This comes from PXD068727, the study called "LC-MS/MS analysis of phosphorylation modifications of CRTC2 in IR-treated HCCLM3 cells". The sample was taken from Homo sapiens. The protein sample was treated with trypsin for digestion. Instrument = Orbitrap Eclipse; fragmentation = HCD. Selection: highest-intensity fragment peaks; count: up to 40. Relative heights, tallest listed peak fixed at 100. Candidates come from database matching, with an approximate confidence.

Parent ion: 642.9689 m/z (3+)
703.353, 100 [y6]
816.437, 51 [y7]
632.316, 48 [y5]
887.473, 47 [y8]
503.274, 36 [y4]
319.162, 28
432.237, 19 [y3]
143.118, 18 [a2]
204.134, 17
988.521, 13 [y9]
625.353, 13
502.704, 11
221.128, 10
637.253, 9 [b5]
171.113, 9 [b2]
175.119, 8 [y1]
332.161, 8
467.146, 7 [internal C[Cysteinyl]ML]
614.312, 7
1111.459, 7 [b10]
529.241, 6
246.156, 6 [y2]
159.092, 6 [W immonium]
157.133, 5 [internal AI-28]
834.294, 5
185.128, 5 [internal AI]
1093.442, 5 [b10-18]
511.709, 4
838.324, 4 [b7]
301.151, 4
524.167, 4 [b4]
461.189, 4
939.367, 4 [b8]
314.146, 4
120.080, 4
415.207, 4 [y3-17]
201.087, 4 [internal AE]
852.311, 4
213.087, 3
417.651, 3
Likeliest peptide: AVC[Cysteinyl]MLSNTTAIAEAWAR
Estimated probability: 0.85
Modified residues: cysteinylation on C3; Mass error: +2.6 ppm; Explained intensity: 76%; Bonds covered: 13 of 16; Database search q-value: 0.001